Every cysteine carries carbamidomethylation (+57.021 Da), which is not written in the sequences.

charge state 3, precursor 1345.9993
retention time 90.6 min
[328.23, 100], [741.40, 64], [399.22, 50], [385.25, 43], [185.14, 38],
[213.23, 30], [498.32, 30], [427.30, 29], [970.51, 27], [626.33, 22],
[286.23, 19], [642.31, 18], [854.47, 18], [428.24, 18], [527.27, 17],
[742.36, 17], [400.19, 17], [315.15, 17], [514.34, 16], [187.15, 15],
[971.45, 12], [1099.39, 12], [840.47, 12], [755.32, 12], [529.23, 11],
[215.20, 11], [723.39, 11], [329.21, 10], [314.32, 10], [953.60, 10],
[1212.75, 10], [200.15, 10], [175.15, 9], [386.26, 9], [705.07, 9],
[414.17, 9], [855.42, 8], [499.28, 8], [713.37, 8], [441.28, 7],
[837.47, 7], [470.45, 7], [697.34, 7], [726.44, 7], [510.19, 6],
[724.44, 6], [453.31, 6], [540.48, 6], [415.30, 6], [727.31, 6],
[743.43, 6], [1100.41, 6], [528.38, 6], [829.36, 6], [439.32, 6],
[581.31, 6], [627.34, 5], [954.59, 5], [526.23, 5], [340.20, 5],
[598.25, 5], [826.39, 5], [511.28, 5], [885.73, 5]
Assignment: LVDVAQDLVVTEDDCGTHEGILM[Oxidation]TPVIEGGDVKEPLR
Estimated probability: 98%
Modified residues: oxidation on M23
Mass error: -1.4 ppm
Share of listed intensity explained: 65%
Observed mass: 4034.976 Da
Stretches of unproven order: L1-V2, D7-L8, V10-I21, L22-T24, P25-V26, I27-E28, G29-V32, P35-L36
What each peak is: {"175.15": "y1", "185.14": "a2", "213.23": "b2", "328.23": "b3", "385.25": "y3", "386.26": "y3 13C", "399.22": "a4", "427.30": "b4", "498.32": "b5", "499.28": "b5 13C", "514.34": "y4", "626.33": "b6", "627.34": "b6 13C", "642.31": "y5", "705.07": "y13^2", "713.37": "a7", "723.39": "b7-18", "741.40": "b7 or y6", "837.47": "b8-17", "854.47": "b8", "855.42": "b8 13C", "885.73": "y16^2", "953.60": "b9", "954.59": "b9 13C", "970.51": "y9", "971.45": "y9 13C", "1099.39": "y30^3 or y10", "1212.75": "y11"}

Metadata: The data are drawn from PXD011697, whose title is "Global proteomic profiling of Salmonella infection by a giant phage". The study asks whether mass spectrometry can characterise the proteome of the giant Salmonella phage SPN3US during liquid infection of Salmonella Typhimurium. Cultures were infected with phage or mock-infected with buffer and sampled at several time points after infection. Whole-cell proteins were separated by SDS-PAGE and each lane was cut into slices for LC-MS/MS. Recorded for this sample: organism: Salmonella enterica serovar Typhimurium; material: cells; medium: M9CA medium with glucose. Proteolytic enzyme: trypsin. The experiment used Orbitrap Fusion Lumos as its mass spectrometer. Low-resolution MS/MS; allow 0.5 m/z on fragment masses.